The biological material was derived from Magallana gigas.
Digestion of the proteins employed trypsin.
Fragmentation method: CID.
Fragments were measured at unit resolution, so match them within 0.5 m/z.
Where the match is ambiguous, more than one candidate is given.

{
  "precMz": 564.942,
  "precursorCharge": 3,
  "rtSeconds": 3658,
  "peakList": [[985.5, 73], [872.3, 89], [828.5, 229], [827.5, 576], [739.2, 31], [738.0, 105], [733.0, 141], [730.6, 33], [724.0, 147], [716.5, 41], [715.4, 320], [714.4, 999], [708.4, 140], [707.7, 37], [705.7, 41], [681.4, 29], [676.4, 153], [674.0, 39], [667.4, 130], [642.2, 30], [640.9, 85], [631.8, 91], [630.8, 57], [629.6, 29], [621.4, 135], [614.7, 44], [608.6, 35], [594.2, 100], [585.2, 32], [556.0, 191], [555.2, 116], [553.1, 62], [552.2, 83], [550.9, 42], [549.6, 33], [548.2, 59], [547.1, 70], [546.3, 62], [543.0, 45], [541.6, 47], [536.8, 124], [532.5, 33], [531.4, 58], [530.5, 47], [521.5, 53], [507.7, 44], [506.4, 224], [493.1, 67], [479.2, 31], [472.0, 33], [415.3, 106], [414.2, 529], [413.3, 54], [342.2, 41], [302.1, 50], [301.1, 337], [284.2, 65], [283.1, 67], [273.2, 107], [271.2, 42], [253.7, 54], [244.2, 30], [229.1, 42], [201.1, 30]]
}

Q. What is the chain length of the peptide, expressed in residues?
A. 16 amino acid residues.

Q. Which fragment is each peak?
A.
mz,ion
714.4,b7
715.4,b7 isotope
506.4,y4
676.4,y13^2+
724.0,y14-H2O^2+
733.0,y14^2+
708.4,y6
621.4,y5
667.4,y13-H2O^2+
536.8,b11^2+
555.2,y10^2+
594.2,b12^2+
631.8,y12-H2O^2+
872.3,b9
640.9,y12^2+
985.5,b10
253.7,y4^2+
413.3,b4
229.1,b2
342.2,b3
201.1,a2

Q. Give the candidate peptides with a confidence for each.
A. DLLAGDETGLSDPYAR
Confidence in the match: 99%

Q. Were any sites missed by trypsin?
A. No.

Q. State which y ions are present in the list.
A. y4, y5, y6, y10, y12, y13 and y14.

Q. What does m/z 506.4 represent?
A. The ion y4 gives the peak at m/z 506.4; it corresponds to the last 4 residues (PYAR), charge 1+.

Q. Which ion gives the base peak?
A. The signal at m/z 714.4 is annotated b7: the first 7 residues (DLLAGDE), charge 1+.